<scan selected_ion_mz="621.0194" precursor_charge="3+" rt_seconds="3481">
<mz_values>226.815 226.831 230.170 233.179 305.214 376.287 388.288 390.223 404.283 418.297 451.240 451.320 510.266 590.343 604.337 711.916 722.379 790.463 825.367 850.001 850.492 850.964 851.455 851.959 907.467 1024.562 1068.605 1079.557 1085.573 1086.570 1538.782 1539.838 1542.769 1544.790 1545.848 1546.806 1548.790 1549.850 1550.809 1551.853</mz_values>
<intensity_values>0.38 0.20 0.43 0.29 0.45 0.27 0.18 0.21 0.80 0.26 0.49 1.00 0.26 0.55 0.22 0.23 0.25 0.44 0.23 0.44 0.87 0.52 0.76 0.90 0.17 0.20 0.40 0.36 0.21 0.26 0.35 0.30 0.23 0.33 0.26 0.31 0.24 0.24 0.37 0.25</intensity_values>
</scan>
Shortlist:
- [+304.2071]-IWK[+304.2071]GEEATYR [90%]
Modified residues: a TMTpro tag on the N-terminus and a TMTpro tag on K3
Elemental formula: C73[13C]14H135N17[15N]4O23
Calculated monoisotopic mass: 1860.0391 Da
Error: -1.5 ppm
Explained intensity: 11%
Backbone bonds with an ion: 4 of 9
Precursor neutral mass: 1860.036 Da
Order not fixed by the main ion series: W2-K3, G4-E6, T8-R10
What each peak is:
  305.214 whole tag
  418.297 b1
  510.266 y4
  711.916 b7++
  722.379 y9++
  825.367 y7

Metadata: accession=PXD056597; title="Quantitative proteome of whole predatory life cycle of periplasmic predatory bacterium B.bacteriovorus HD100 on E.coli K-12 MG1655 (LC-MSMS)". Organism(s): Bdellovibrio bacteriovorus HD100. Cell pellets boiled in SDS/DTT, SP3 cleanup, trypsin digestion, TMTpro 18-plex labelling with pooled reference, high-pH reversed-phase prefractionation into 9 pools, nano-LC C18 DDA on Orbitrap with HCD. Conditions of this sample: strain: HD100 and K-12 MG1655; material: cell pellet; genotype: wild type; medium: Ca/HEPES buffer. Protein digestion was performed with trypsin. Instrument = Orbitrap Fusion Lumos.